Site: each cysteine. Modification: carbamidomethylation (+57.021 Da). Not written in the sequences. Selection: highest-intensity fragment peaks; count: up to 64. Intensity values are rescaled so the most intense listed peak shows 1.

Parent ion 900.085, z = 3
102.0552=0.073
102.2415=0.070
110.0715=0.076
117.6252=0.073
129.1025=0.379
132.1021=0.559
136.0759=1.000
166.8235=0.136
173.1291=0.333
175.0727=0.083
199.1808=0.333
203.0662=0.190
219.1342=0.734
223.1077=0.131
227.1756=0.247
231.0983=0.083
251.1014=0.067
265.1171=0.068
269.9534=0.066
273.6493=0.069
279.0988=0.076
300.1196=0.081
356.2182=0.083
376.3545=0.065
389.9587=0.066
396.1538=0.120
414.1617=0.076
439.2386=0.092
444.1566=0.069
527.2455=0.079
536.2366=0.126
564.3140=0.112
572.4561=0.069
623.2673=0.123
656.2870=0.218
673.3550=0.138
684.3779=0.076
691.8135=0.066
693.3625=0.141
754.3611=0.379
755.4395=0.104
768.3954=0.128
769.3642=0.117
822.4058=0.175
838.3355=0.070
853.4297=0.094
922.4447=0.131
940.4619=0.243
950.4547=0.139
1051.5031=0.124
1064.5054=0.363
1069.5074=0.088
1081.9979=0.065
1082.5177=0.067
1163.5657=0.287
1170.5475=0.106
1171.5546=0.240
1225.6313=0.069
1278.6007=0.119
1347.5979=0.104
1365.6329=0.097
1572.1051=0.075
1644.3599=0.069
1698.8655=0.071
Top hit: LLEAHEEQNVDSYTESVKEYDSI 0.99
Chemical formula: C116H176N28O46 | Bond coverage: 17 of 22 | Protein: Alpha-soluble NSF attachment protein (NAPA, P54920) | Protein positions: 247-269 | Protein's organism: Homo sapiens | Neutral mass: 2697.233 Da
Fragment annotation: 136.0759 = imm. Y | 219.1342 = y2 | 132.1021 = y1 | 754.3611 = y6 | 1064.5054 = b9 | 199.1808 = a2 | 1163.5657 = b10 | 227.1756 = b2 | 940.4619 = y8 | 203.0662 = internal DS | 822.4058 = b7 | 693.3625 = b6 | 950.4547 = b8 | 922.4447 = y8-18 | 223.1077 = internal SY-28 | 536.2366 = internal KEYD | 1051.5031 = y9-18 | 396.1538 = internal HEE | 1278.6007 = b11 | 564.3140 = b5 | 1170.5475 = y10 | 1365.6329 = b12 | 853.4297 = y7 | 1069.5074 = y9 | 175.0727 = internal DS-28 | 356.2182 = b3 | 231.0983 = internal TE | 110.0715 = imm. H | 279.0988 = internal YD | 102.0552 = imm. E | 265.1171 = internal YT | 251.1014 = internal SY

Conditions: Species: Homo sapiens. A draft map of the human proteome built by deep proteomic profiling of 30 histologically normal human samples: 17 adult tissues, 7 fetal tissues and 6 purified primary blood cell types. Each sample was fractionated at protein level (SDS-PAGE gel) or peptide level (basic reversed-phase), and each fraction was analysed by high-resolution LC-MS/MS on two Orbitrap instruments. Sample conditions: clinical group: histologically normal; time: adult; material: B cells; extract: basic reversed-phase peptide fractionation; method: basic reversed-phase fractionation, LTQ Orbitrap Velos; fraction: 19. Tandem mass spectra were obtained by HCD.